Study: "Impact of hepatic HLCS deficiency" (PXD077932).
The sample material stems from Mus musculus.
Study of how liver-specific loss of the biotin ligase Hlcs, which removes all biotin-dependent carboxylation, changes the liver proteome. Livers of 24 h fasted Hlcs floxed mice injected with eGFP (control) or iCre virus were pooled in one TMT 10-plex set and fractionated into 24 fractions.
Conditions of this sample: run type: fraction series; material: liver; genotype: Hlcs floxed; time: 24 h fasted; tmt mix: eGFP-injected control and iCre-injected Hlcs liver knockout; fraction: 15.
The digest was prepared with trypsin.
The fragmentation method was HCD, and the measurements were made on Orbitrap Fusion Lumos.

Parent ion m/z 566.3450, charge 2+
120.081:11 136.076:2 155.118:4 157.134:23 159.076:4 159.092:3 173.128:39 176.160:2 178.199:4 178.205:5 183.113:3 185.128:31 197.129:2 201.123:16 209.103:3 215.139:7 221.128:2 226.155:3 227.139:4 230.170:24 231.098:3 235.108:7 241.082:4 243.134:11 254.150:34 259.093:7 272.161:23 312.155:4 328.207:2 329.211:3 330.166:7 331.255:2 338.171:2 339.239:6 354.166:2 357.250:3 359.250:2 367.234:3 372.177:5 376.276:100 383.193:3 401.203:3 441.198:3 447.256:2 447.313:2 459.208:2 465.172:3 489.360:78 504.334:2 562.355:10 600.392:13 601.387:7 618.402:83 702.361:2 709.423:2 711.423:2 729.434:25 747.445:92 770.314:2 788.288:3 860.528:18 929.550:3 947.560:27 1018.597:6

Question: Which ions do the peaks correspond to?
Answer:
376.28,y1
489.36,y2
618.40,y3
1018.60,y7
201.12,b2
330.17,b3
359.25,y1-NH3
600.39,y3-H2O
183.11,b2-H2O
312.16,b3-H2O
173.13,a2
157.13,int. IA-CO
185.13,int. IA
215.14,int. EI-CO
243.13,int. EI
401.20,int. SEIA
230.17,tag ion

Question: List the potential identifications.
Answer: LSEIAELK[TMT6plex]
P(correct): 0.95

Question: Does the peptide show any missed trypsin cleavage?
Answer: It has none.

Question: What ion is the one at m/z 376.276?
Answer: It is y1 at m/z 376.276: the last residue (K), charge 1+.

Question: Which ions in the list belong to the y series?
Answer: y1, y2, y3 and y7.